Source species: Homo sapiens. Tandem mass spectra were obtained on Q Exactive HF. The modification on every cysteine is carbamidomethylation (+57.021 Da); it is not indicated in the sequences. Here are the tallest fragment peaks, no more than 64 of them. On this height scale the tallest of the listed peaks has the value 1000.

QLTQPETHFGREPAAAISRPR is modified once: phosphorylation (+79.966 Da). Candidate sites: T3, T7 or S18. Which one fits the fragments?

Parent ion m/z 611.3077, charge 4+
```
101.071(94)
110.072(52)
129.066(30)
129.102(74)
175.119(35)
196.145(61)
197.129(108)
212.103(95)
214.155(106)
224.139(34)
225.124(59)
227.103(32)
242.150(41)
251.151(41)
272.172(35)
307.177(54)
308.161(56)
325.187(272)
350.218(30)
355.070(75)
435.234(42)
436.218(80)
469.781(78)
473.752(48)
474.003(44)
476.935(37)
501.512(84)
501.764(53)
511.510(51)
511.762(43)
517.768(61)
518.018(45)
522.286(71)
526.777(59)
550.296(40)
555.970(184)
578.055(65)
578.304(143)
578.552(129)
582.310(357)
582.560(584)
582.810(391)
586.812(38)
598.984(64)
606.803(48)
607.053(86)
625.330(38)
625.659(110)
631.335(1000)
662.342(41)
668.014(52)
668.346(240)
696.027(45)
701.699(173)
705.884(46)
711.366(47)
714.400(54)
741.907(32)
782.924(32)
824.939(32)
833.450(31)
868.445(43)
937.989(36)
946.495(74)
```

The modified residue is T3: QLT(+79.97)QPETHFGREPAAAISRPR. y15(3+) at 555.970, y17(3+) at 631.335 and y17(2+) at 946.495: consistent with T3, not with T7. Fits T3, not S18: y9(2+) at 469.781, y15(3+) at 555.970 and y17(3+) at 631.335.

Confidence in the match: 0.98
What each peak is: 175.119: y1, 272.172: y2, 350.218: y6(2+), 469.781: y9(2+), 714.400: y13(2+), 782.924: y14(2+), 522.286: y14(3+), 833.450: y15(2+), 555.970: y15(3+), 598.984: y16(3+), 946.495: y17(2+), 631.335: y17(3+), 242.150: b2, 705.884: y13-NH3(2+), 824.939: y15-NH3(2+), 937.989: y17-NH3(2+), 224.139: b2-H2O, 225.124: b2-NH3, 325.187: b3-H3PO4, 550.296: b5-H3PO4, 101.071: a1, 214.155: a2, 586.812: parent-H3PO4(4+), 606.803: parent-H2O(4+), 607.053: parent-NH3(4+), 227.103: internal-PE, 110.072: imm. H